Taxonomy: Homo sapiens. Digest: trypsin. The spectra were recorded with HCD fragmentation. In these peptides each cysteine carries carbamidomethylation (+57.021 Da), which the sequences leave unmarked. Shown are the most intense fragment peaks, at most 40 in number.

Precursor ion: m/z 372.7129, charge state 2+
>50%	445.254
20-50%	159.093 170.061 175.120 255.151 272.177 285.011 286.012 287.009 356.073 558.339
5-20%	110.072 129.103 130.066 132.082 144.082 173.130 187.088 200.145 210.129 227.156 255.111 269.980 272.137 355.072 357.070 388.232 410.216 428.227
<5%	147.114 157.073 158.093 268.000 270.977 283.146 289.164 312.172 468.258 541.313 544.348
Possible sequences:
1. WIGVNR	99%
Bond coverage: 5 of 5
Source protein: Aminopeptidase O (AOPEP, Q8N6M6)
Precursor neutral mass: 743.411 Da
Fragment annotation: 158.093: y1-17, 159.093: imm. W, 175.120: y1, 272.137: y2-17, 272.177: a2, 289.164: y2, 388.232: y3, 428.227: y4-17, 445.254: y4, 541.313: y5-17, 558.339: y5